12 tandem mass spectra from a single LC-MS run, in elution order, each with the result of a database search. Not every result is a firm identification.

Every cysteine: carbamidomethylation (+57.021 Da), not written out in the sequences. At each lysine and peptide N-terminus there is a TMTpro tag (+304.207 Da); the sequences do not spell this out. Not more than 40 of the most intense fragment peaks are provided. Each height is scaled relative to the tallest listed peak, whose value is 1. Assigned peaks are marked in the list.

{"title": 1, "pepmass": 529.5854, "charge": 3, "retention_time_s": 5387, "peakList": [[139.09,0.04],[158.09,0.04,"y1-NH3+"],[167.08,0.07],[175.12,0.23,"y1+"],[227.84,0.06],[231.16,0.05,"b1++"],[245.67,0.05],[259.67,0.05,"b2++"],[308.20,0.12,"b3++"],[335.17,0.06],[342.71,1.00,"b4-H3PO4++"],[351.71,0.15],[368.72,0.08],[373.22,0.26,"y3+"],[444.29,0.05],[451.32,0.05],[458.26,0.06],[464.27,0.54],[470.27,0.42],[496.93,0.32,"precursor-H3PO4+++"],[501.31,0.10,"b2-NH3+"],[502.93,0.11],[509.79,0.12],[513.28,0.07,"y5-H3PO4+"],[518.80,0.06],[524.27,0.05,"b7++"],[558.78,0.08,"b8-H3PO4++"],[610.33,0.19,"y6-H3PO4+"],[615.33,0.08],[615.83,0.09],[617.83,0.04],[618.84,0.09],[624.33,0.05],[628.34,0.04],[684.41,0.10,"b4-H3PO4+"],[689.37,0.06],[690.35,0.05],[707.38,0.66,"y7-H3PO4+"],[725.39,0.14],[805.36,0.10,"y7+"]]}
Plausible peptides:
1. RGPS(ph)PPAS(ph)PTR, probability 0.99
Monoisotopic mass: 1585.7340 Da
Source protein: Serine/threonine-protein kinase N3 (PKN3, Q6P5Z2)
Taxon: Homo sapiens
Precursor neutral mass: 1585.734 Da

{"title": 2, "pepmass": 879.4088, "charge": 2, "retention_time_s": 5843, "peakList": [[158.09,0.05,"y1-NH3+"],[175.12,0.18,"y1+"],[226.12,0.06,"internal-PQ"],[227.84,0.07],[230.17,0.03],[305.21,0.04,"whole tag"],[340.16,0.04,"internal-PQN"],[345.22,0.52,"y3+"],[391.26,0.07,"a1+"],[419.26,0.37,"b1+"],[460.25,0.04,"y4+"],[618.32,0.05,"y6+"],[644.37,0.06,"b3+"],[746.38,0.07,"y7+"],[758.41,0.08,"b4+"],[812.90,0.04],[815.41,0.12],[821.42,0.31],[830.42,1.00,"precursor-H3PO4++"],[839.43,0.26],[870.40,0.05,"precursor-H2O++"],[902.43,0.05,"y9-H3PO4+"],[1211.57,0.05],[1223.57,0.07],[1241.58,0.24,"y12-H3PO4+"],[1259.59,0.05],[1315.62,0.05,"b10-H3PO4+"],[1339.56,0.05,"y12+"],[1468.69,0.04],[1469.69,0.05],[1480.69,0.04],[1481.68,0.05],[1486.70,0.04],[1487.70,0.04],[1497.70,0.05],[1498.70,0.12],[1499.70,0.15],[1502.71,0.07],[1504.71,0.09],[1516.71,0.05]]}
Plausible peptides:
1. NPQNSS(ph)QSADGLR, probability 0.50
2. NPQNS(ph)SQSADGLR, probability 0.50
Source protein: Splicing factor U2AF 35 kDa subunit (U2AF1, Q01081)
Taxon: Homo sapiens
Precursor neutral mass: 1756.803 Da

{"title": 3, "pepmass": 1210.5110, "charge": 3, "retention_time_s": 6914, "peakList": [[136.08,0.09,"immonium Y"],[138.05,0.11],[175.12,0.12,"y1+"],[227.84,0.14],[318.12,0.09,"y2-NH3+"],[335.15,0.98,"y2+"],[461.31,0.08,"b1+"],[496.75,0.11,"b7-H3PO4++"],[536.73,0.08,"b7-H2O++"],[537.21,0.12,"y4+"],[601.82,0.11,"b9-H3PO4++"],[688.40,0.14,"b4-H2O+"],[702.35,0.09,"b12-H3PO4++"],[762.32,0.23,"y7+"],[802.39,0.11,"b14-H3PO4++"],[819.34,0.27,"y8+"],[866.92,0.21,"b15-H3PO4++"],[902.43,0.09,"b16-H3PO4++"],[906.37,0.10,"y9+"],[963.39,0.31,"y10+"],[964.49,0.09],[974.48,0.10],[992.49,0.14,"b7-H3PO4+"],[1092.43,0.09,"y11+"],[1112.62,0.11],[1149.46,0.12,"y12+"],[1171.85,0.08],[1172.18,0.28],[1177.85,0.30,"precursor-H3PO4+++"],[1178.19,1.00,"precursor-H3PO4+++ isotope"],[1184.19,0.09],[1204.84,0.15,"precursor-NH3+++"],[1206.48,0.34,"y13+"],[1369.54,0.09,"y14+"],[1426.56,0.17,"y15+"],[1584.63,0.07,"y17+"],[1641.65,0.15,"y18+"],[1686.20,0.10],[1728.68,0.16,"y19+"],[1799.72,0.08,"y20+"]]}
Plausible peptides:
1. RSASCGS(ph)PLSGGAEEASGGTGYGGEGSGPGASDCR, probability 0.70
2. RSAS(ph)CGSPLSGGAEEASGGTGYGGEGSGPGASDCR, probability 0.15
3. RS(ph)ASCGSPLSGGAEEASGGTGYGGEGSGPGASDCR, probability 0.10
Source protein: Ral guanine nucleotide dissociation stimulator-like 2 (RGL2, O15211)
Taxon: Homo sapiens
Precursor neutral mass: 3628.511 Da

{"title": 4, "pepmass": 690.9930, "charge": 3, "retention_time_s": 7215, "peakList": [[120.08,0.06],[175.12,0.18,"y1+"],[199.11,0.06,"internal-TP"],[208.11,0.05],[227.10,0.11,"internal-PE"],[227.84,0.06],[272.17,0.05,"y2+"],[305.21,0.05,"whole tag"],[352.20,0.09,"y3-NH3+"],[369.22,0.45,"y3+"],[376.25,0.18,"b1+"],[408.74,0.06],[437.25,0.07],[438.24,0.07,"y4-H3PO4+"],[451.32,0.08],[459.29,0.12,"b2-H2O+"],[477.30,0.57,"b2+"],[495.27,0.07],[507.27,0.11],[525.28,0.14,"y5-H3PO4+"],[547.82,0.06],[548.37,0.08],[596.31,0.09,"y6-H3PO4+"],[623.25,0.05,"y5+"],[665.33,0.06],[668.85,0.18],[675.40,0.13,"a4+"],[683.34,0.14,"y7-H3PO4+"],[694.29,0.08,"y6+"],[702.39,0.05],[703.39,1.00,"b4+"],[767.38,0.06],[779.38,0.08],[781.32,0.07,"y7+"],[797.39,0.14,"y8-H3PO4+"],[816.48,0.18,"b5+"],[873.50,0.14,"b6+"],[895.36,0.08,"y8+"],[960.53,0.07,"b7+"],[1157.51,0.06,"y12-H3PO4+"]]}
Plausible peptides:
1. ATPELGSSENSASS(ph)PPR, probability 0.98
Monoisotopic mass: 2069.9591 Da
Source protein: Fanconi anemia group J protein (BRIP1, Q9BX63)
Taxon: Homo sapiens
Precursor neutral mass: 2069.957 Da

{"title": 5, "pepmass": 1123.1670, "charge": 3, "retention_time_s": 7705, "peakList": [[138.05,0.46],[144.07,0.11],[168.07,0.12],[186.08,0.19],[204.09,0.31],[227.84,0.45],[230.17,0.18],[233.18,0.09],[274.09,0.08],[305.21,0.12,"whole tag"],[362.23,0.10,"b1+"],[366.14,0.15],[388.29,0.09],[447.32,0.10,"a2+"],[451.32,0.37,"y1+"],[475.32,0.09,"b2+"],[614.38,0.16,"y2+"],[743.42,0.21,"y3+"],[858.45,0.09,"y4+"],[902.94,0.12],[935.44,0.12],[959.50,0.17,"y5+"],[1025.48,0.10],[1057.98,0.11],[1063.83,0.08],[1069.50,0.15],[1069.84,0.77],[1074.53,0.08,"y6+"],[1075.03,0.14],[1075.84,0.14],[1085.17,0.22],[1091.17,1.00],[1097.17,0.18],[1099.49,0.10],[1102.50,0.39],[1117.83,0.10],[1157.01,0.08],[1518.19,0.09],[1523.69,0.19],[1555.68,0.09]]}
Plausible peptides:
1. GLM(ox)AGGRPEGQYSEDEDT(ph)DTDEYK, probability 0.35
2. GLM(ox)AGGRPEGQYS(ph)EDEDTDTDEYK, probability 0.35
3. GLM(ox)AGGRPEGQY(ph)SEDEDTDTDEYK, probability 0.20
Source protein: Chaperone Ric-8A (RIC8A, Q9NPQ8)
Taxon: Homo sapiens
Precursor neutral mass: 3366.479 Da

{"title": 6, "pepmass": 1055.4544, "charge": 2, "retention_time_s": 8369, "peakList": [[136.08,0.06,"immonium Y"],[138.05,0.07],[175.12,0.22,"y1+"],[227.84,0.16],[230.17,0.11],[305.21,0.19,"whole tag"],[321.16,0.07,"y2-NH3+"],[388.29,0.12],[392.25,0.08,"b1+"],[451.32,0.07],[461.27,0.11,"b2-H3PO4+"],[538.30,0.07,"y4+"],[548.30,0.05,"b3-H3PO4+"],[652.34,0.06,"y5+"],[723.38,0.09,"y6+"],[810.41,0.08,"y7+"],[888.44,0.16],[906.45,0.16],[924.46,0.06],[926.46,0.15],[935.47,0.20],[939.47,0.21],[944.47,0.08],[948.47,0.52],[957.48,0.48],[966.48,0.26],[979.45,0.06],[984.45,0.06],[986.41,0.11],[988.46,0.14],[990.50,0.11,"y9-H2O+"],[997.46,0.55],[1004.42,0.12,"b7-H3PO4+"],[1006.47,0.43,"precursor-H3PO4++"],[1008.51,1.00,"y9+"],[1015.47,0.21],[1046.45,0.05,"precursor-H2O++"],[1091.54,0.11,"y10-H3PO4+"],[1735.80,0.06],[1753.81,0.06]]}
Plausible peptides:
1. SS(ph)SSSTT(ph)PTSANSLYR, probability 0.40
2. SSS(ph)SSTT(ph)PTSANSLYR, probability 0.25
3. SSSS(ph)STT(ph)PTSANSLYR, probability 0.10
4. SSSSS(ph)TT(ph)PTSANSLYR, probability 0.05
Source protein: Cingulin-like protein 1 (CGNL1, Q0VF96)
Taxon: Homo sapiens
Precursor neutral mass: 2108.894 Da

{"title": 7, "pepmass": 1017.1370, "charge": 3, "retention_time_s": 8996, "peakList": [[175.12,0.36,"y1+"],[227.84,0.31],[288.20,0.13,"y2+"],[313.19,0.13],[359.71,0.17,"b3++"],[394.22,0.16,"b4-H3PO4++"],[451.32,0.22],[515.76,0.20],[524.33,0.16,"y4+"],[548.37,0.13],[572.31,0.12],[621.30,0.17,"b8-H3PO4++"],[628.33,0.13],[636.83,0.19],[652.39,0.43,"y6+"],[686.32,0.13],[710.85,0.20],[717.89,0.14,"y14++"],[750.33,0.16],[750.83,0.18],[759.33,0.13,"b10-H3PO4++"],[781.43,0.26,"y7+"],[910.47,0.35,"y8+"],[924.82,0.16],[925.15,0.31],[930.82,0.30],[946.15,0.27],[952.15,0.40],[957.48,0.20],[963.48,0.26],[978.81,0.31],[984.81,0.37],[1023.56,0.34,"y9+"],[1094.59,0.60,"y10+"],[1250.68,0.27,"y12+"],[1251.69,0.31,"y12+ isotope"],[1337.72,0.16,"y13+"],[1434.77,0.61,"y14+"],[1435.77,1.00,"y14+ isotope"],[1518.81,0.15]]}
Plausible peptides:
1. RQES(ph)SSS(ph)LEM(ox)PSGVALEEGAHVLR, probability 0.35
2. RQES(ph)SS(ph)SLEM(ox)PSGVALEEGAHVLR, probability 0.30
3. RQES(ph)S(ph)SSLEM(ox)PSGVALEEGAHVLR, probability 0.25
Source protein: Trafficking protein particle complex subunit 10 (TRAPPC10, P48553)
Taxon: Homo sapiens
Precursor neutral mass: 3048.389 Da

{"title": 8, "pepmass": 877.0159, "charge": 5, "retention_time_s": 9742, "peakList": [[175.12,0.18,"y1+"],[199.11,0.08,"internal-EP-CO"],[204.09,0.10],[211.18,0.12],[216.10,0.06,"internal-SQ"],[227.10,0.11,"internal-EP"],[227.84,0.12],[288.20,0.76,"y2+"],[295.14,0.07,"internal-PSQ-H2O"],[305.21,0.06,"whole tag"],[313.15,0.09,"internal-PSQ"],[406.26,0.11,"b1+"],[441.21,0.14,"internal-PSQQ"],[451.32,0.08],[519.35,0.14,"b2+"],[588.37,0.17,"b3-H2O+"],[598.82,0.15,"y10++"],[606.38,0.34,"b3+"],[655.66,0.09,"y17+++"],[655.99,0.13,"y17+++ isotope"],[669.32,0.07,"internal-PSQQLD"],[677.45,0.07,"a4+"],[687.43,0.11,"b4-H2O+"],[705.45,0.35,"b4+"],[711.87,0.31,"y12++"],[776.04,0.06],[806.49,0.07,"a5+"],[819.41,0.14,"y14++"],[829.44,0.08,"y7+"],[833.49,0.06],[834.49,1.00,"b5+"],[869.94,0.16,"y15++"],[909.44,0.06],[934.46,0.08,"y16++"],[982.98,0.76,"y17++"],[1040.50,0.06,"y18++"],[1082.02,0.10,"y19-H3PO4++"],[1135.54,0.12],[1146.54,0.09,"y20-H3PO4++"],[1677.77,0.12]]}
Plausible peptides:
1. TLSVEPSQQLDTASTEET(ph)DPETSQPEPNRPSELDLR, probability 0.75
2. TLSVEPS(ph)QQLDTASTEETDPETSQPEPNRPSELDLR, probability 0.05
Precursor neutral mass: 4380.043 Da

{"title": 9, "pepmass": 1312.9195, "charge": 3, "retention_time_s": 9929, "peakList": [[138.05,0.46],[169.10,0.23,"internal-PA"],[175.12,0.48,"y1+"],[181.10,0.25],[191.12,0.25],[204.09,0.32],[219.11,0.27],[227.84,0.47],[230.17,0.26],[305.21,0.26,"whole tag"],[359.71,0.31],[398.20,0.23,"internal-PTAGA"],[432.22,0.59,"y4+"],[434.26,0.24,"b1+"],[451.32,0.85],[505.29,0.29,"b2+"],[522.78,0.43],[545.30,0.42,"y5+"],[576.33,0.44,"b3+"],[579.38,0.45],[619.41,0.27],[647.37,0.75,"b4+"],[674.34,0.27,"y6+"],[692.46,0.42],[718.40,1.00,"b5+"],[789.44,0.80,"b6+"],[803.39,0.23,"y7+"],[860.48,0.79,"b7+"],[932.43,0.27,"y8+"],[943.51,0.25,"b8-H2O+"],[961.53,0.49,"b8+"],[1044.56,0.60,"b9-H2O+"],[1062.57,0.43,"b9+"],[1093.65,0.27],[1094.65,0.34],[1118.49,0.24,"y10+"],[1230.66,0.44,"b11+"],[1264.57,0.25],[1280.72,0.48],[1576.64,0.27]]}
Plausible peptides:
1. EAAAAAATTPAPTAGALYSGSEGDSES(ph)GEEEELGAER, probability 0.30
2. EAAAAAATTPAPTAGALYSGSEGDS(ph)ESGEEEELGAER, probability 0.25
3. EAAAAAATTPAPTAGALYS(ph)GSEGDSESGEEEELGAER, probability 0.15
4. EAAAAAATTPAPTAGALYSGS(ph)EGDSESGEEEELGAER, probability 0.15
Source protein: Serum response factor (SRF, P11831)
Taxon: Homo sapiens
Precursor neutral mass: 3935.737 Da

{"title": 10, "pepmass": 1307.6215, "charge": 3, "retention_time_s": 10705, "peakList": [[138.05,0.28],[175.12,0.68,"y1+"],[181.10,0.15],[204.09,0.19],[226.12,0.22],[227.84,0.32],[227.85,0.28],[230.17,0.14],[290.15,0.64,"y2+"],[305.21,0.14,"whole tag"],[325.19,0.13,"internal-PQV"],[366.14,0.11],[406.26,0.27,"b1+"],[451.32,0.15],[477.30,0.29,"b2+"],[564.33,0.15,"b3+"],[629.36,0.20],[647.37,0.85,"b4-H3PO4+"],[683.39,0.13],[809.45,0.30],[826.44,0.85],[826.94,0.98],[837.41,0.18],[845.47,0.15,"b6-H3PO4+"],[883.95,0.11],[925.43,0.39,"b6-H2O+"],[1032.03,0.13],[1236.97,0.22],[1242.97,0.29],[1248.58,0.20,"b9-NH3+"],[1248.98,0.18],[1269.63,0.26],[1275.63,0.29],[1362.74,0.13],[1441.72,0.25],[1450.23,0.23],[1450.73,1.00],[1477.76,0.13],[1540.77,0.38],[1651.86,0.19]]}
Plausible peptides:
1. TAST(ph)PTPPQTGGGLEPQANGET(ph)PQVAVIVRPDDR, probability 0.25
2. TAST(ph)PTPPQT(ph)GGGLEPQANGETPQVAVIVRPDDR, probability 0.20
3. TAST(ph)PT(ph)PPQTGGGLEPQANGETPQVAVIVRPDDR, probability 0.10
Precursor neutral mass: 3919.843 Da

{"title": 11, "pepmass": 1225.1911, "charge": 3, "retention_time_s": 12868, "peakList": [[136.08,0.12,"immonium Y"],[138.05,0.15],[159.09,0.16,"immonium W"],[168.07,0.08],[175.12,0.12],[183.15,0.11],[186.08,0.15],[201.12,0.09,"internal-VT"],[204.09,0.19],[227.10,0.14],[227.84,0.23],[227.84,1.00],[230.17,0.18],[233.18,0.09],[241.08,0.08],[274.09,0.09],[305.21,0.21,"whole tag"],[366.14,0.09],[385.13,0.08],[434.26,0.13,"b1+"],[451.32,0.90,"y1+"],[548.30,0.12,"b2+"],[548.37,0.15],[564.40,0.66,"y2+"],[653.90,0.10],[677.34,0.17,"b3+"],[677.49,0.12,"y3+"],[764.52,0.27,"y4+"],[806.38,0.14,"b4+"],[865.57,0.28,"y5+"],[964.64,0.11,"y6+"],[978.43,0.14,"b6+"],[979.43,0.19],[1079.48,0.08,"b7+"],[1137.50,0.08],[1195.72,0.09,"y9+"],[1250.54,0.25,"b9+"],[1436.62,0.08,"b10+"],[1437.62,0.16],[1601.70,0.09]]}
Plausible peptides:
1. ENEEGDTGNWYS(ph)S(ph)DEDEGGSSVTSILK, probability 0.50
2. ENEEGDTGNWY(ph)S(ph)SDEDEGGSSVTSILK, probability 0.10
3. ENEEGDTGNWY(ph)SS(ph)DEDEGGSSVTSILK, probability 0.10
Precursor neutral mass: 3672.551 Da

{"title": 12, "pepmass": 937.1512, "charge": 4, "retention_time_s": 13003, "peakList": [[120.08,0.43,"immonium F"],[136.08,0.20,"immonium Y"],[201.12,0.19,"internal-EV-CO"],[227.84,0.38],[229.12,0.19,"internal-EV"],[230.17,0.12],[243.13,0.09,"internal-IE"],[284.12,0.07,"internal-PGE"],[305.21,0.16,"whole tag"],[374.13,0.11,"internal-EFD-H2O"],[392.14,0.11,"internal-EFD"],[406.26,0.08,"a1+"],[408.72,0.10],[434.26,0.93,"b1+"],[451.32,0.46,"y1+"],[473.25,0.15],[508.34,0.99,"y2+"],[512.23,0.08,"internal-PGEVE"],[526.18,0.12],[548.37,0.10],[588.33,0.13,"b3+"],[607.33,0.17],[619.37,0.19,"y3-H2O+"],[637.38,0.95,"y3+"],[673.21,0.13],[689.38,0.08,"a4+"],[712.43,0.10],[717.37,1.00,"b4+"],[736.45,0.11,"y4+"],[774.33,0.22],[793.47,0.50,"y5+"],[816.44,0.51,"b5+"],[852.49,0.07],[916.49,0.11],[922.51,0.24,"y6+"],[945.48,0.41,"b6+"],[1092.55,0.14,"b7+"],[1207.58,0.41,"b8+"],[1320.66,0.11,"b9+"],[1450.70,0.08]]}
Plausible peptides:
1. EPGEVEFDIEEDYT(ph)T(ph)DEDM(ox)VEGVEGK, probability 0.50
2. EPGEVEFDIEEDY(ph)T(ph)TDEDM(ox)VEGVEGK, probability 0.25
3. EPGEVEFDIEEDY(ph)TT(ph)DEDM(ox)VEGVEGK, probability 0.25
Source protein: Histone lysine demethylase PHF8 (PHF8, Q9UPP1)
Taxon: Homo sapiens
Precursor neutral mass: 3744.576 Da

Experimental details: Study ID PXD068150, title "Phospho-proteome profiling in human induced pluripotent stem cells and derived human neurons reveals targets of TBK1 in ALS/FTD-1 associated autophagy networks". The origin of the sample is Homo sapiens. Conditions of this sample: method: TMTpro 18-plex, Orbitrap HCD MS2. Proteins were digested with trypsin. Note that fragmentation was by HCD.